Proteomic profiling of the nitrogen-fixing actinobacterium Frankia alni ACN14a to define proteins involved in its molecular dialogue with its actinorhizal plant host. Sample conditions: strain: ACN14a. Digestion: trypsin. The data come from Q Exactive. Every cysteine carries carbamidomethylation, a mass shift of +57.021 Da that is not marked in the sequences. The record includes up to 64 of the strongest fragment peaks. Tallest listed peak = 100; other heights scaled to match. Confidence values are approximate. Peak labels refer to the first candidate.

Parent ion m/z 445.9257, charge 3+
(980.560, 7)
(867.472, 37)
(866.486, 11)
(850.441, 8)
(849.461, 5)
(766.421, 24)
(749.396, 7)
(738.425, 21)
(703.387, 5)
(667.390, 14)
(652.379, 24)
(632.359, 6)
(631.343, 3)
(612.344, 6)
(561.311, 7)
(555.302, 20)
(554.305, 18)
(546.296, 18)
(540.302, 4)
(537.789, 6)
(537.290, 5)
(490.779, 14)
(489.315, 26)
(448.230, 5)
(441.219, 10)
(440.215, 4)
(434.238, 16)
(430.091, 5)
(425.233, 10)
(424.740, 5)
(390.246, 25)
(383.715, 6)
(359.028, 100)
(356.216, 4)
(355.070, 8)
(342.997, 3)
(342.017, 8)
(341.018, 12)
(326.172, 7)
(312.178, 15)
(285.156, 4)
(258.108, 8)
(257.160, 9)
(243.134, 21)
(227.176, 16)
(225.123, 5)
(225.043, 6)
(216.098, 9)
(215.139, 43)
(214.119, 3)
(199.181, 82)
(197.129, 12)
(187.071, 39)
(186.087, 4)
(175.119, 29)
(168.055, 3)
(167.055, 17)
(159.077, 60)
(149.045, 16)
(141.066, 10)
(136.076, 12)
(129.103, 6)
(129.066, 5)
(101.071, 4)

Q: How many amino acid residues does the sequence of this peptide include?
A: Residues: 11.

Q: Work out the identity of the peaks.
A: 175.119 [y1], 390.246 [y3], 489.315 [y4], 652.379 [y5], 766.421 [y6], 383.715 [y6++], 867.472 [y7], 434.238 [y7++], 980.560 [y8], 490.779 [y8++], 555.302 [y9++], 227.176 [b2], 356.216 [b3], 749.396 [y6-NH3], 849.461 [y7-H2O], 850.441 [y7-NH3], 425.233 [y7-H2O++], 546.296 [y9-H2O++], 199.181 [a2], 197.129 [LT-H2O internal], 215.139 [LT internal], 216.098 [TN internal], 225.123 [IE-H2O internal], 243.134 [IE internal], 136.076 [Y immonium]

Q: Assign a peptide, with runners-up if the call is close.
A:
* LIELTNYVSKR (prob. 0.99)
Probably mixed in: DAAGGVQAIIEHR (3+, m/z 446.24): 187.071 [b2], 258.108 [b3], 312.178 [y2], 441.219 [y3], 554.305 [y4], 667.390 [y5], 738.425 [y6], 866.486 [y7]